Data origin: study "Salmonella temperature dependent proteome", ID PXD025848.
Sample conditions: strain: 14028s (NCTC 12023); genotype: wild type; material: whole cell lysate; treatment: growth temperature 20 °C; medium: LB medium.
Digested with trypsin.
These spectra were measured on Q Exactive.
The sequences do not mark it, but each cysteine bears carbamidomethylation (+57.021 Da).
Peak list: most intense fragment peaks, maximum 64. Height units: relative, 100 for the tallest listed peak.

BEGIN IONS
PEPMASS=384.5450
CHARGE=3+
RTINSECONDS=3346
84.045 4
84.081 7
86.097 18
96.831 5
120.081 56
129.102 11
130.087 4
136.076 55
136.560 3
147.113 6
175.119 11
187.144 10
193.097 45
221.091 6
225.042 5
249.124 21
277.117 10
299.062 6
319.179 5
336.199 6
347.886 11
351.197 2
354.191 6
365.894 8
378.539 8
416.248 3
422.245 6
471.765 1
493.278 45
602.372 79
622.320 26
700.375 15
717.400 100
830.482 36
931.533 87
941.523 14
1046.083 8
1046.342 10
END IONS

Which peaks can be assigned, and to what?
175.119 (y1 +R); 602.372 (y5); 717.400 (y6 +N(+0.98)); 830.482 (y7 +L); 931.533 (y8 +T); 221.091 (b2 +GY); 700.375 (y6-NH3); 193.097 (a2); 378.539 (precursor-H2O+++); 86.097 (L/I immonium); 136.076 (Y immonium)

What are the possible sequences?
{"GYTLN(+0.98)GRTIR": "almost certain"}